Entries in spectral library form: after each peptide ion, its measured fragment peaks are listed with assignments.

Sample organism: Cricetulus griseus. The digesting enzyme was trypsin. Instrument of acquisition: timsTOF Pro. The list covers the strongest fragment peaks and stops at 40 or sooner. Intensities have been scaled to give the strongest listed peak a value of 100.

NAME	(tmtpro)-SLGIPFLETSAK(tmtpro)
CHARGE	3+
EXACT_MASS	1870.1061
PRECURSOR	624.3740
          m/z    Height [%]    annotation
      120.081            20    immonium F
      136.076             4
      140.073             4
      145.075             3
      148.072             5
      153.100             7
      196.134             3
      201.106             3
      217.135            16
      231.168             7
      253.244            65
      255.252            91
      257.259            88
      259.123             4
      261.269            92
      265.284           100
      305.213             4   cleaved tag
      317.161             5
      341.145             4
      358.210             4  IPF internal
      388.287             4
      392.245             6            b1
      451.319            14            y1
      477.343             3            a2
      505.325             7            b2
      522.350             8            y2
      562.350            59            b3
      604.391             5
      609.383             8            y3
      647.440            21            a4
      660.447             5
      667.408             4
      675.433            68            b4
      710.438            10            y4
      717.462             8
      839.487             5            y5
      892.564             5
      919.561             8            b6
      952.557             4            y6
     1467.890             3
END
Conf.: very high, 99%